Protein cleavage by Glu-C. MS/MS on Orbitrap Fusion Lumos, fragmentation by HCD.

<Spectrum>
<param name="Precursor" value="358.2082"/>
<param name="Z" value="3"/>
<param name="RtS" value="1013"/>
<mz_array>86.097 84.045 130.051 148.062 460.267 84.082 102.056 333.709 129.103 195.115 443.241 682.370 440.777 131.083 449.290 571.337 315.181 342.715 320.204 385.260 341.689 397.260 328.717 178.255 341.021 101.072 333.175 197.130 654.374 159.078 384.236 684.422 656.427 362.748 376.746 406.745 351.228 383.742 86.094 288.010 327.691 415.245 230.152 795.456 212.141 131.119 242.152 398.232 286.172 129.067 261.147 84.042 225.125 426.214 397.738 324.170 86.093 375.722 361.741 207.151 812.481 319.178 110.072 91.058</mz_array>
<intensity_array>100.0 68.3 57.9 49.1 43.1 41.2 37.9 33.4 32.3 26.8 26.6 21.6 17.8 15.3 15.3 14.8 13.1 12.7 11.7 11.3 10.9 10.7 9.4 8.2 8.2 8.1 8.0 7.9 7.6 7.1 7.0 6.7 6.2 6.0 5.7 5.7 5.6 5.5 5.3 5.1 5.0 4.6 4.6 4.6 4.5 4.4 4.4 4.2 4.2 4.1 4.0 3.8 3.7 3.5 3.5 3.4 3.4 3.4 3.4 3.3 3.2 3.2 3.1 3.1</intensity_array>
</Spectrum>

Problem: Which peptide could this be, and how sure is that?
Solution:
  SARQKLQLE, confident

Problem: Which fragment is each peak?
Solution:
- 148.06: y1
- 261.15: y2
- 159.08: b2
- 315.18: b3
- 443.24: b4
- 571.34: b5
- 286.17: b5^2
- 684.42: b6
- 342.72: b6^2
- 812.48: b7
- 406.75: b7^2
- 130.05: y1-H2O
- 426.21: b4-NH3
- 333.71: b6-H2O^2
- 795.46: b7-NH3
- 397.74: b7-H2O^2
- 398.23: b7-NH3^2
- 131.08: a2
- 415.25: a4
- 656.43: a6
- 242.15: int LQ
- 84.05: immonium E-H2O
- 84.08: immonium K-NH3
- 86.10: immonium L/I
- 101.07: immonium Q
- 102.06: immonium E

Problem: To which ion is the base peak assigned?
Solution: m/z 86.097 corresponds to immonium L/I, i.e. the immonium ion of leucine or isoleucine.

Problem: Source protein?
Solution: Myosin-9 (MYH9, P35579), residues 957 to 965.